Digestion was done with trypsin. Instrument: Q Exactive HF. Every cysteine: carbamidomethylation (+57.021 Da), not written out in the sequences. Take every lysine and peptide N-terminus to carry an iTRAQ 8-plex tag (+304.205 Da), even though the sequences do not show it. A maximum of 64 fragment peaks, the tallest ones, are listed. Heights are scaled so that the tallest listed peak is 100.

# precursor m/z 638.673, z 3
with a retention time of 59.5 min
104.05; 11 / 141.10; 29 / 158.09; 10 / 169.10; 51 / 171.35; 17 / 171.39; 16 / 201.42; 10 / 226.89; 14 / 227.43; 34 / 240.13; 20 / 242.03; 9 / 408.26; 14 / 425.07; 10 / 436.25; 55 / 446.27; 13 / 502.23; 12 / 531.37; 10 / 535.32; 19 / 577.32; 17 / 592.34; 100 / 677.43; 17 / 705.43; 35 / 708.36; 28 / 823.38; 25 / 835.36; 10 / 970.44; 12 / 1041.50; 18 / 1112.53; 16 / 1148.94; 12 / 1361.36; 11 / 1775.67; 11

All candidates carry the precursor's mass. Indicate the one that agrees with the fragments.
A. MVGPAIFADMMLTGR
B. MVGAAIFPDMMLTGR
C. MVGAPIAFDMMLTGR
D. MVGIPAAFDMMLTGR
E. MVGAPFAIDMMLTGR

Answer D: MVGIPAAFDMMLTGR. Matches (b and y ions) = 8 for A, 7 for B, 9 for C, 11 for D and 7 for E.

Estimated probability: 90%
Peak assignments:
M immonium: 104.05
internal-PA-CO: 141.10
y1-NH3+: 158.09
internal-PA: 169.10
internal-PAA: 240.13
a1+: 408.26
b1+: 436.25
y4+: 446.27
internal-PAAFD: 502.23
b2+: 535.32
y5+: 577.32
b3+: 592.34
a4+: 677.43
b4+: 705.43
y6+: 708.36
y7+: 823.38
y8+: 970.44
y9+: 1041.50
y10+: 1112.53